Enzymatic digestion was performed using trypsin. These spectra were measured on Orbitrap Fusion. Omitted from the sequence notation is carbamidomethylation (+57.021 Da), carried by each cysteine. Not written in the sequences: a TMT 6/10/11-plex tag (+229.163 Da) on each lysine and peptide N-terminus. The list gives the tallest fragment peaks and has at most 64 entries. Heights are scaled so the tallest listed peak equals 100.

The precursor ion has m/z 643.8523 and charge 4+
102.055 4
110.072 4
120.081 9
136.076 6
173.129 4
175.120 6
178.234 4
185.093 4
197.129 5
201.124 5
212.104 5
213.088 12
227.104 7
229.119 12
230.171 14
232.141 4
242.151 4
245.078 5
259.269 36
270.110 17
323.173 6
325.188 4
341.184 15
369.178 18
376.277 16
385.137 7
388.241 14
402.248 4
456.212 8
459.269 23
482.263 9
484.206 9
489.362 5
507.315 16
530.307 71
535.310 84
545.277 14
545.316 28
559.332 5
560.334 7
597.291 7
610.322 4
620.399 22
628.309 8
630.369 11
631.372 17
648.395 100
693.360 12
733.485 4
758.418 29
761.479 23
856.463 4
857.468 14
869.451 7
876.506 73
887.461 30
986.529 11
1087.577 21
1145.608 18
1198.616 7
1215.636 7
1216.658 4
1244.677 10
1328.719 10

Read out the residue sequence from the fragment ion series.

The precursor ion (m/z 643.8523, charge 4+) has a neutral mass of 2571.380 Da.

Reading the y ions from the C-terminus, with water plus a proton (19.018) as the start:
y1 175.120: +156.102 = R
y2 232.141: +57.021 = G
y4 402.248: +170.107 = possibly A + V, or G + L/I (order not shown)
y5 459.269: +57.021 = G
y6 530.307: +71.038 = A
y8 758.418: +228.111 = possibly D + L/I, or E + V, or M + P (order not shown)
y9 887.461: +129.043 = E
y10 986.529: +99.068 = V
y11 1087.577: +101.048 = T
y12 1215.636: +128.059 = Q
y13 1328.719: +113.083 = L/I
From the last y ion to the whole peptide (MH+): 1243.67 = a gap, not read here

Reading the b ions from the N-terminus, with a proton (1.007) as the start:
b2 388.241: +387.234 = possibly A + S, or G + T, after taking off the terminal +229.16 (order not shown)
b3 535.310: +147.069 = F
b4 648.395: +113.085 = L/I
b5 761.479: +113.084 = L/I
b6 876.506: +115.027 = D
b? 1145.608: +269.102 = a gap, not read here
b? 1244.677: +99.069 = V

Sequence with mass gaps: [387.234 Da]FLLD[269.102 Da]VLQTVE[228.111 Da]AG[170.107 Da]GR. I and L are not distinguished.

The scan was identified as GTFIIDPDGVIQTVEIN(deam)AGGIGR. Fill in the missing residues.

Gap 387.234 -> (tmt)-GT (387.232)
Gap 269.102 -> PDG (269.101)
Gap 228.111 -> IN(deam) (228.111)
Gap 170.107 -> GI (170.106)
The whole peptide comes to 2571.375 Da, against 2571.380 measured.

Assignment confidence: 99%
Explained peaks: [(102.055, "immonium E"), (120.081, "immonium F"), (173.129, "int(TV-CO)"), (175.120, "y1"), (185.093, "int(DP-CO)"), (201.124, "int(TV)"), (213.088, "int(DP)"), (229.119, "int(ID)"), (230.171, "whole tag"), (232.141, "y2"), (242.151, "int(IQ)"), (270.110, "int(PDG)"), (323.173, "y7²⁺"), (369.178, "int(PDGV)"), (385.137, "int(DPDG)"), (388.241, "b2"), (402.248, "y4"), (459.269, "y5"), (482.263, "int(PDGVI)"), (507.315, "a3"), (530.307, "y6"), (535.310, "b3"), (610.322, "int(PDGVIQ)"), (620.399, "a4"), (628.309, "y7-NH3"), (648.395, "b4"), (733.485, "a5"), (758.418, "y8"), (761.479, "b5"), (869.451, "y9-H2O"), (876.506, "b6"), (887.461, "y9"), (986.529, "y10"), (1087.577, "y11"), (1145.608, "b9"), (1198.616, "y12-NH3"), (1215.636, "y12"), (1244.677, "b10"), (1328.719, "y13")]